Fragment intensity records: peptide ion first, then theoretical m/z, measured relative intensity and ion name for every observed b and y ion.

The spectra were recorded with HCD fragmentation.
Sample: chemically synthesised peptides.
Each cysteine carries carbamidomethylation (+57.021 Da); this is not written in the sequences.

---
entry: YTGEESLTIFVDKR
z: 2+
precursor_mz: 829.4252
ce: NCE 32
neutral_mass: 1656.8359
mz_array: [175.119, 265.118, 303.214, 322.140, 418.241, 451.182, 496.300, 517.309, 539.816, 580.225, 604.338, 664.378, 667.257, 668.859, 697.370, 747.894, 777.462, 780.341, 878.509, 881.389, 991.594, 994.473, 1078.625, 1207.668, 1336.711, 1393.732, 1494.780]
intensity_array: [235, 280, 999, 51, 184, 152, 15, 167, 35, 79, 54, 680, 45, 49, 276, 220, 394, 19, 972, 17, 360, 14, 672, 413, 70, 351, 34]
label: ["y1", "b2", "y2", "b3", "y3", "b4", "y8^2", "y4", "y9^2", "b5", "y10^2", "y5", "b6", "y11^2", "y12^2", "y13^2", "y6", "b7", "y7", "b8", "y8", "b9", "y9", "y10", "y11", "y12", "y13"]

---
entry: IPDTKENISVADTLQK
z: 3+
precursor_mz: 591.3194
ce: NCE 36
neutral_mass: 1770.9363
mz_array: [147.113, 211.144, 275.171, 388.255, 399.703, 489.303, 604.330, 673.370, 675.367, 723.894, 774.436, 798.399, 829.933, 861.468, 974.552, 1088.595, 1217.637]
intensity_array: [257, 82, 356, 186, 82, 469, 419, 217, 985, 91, 533, 348, 150, 999, 153, 197, 186]
label: ["y1", "b2", "y2", "y3", "b7^2", "y4", "y5", "y12^2", "y6", "y13^2", "y7", "b7", "y15^2", "y8", "y9", "y10", "y11"]

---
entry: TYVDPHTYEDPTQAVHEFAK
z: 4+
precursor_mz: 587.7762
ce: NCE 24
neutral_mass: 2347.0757
mz_array: [147.113, 265.118, 316.164, 357.166, 364.187, 401.216, 465.246, 479.214, 494.261, 564.296, 591.613, 611.257, 618.948, 621.809, 623.964, 631.320, 662.306, 686.331, 695.329, 730.388, 749.683, 767.862, 801.425, 818.386, 929.484, 935.442]
intensity_array: [20, 309, 7, 6, 30, 9, 16, 155, 15, 114, 61, 10, 29, 13, 999, 33, 70, 24, 630, 23, 115, 44, 36, 94, 14, 20]
label: ["y1", "b2", "y5^2", "b6^2", "b3", "y7^2", "y8^2", "b4", "y4", "y10^2", "y15^3", "b10^2", "b16^3", "y11^2", "y16^3", "y5", "y17^3", "y12^2", "y18^3", "y6", "y19^3", "y13^2", "y7", "y14^2", "y8", "y16^2"]

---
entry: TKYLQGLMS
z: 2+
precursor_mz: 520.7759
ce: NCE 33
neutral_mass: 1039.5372
mz_array: [106.050, 230.150, 237.090, 346.192, 350.174, 393.213, 506.297, 634.356, 691.377, 804.461, 935.502]
intensity_array: [8, 362, 999, 24, 28, 225, 143, 92, 359, 349, 35]
label: ["y1", "b2", "y2", "b6^2", "y3", "b3", "b4", "b5", "b6", "b7", "b8"]

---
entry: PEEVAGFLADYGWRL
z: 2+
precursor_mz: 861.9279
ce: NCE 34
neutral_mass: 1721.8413
mz_array: [132.102, 227.103, 288.203, 356.145, 455.214, 474.282, 526.251, 531.304, 583.272, 599.306, 694.367, 730.341, 809.394, 843.425, 880.431, 993.515, 1029.489, 1140.584, 1197.605, 1268.642, 1367.711, 1496.753, 1625.796]
intensity_array: [5, 641, 37, 999, 257, 21, 65, 82, 23, 5, 582, 19, 90, 6, 229, 238, 6, 132, 563, 607, 192, 171, 67]
label: ["y1", "b2", "y2", "b3", "b4", "y3", "b5", "y4", "b6", "y10^2", "y5", "b7", "y6", "b8", "y7", "y8", "b10", "y9", "y10", "y11", "y12", "y13", "y14"]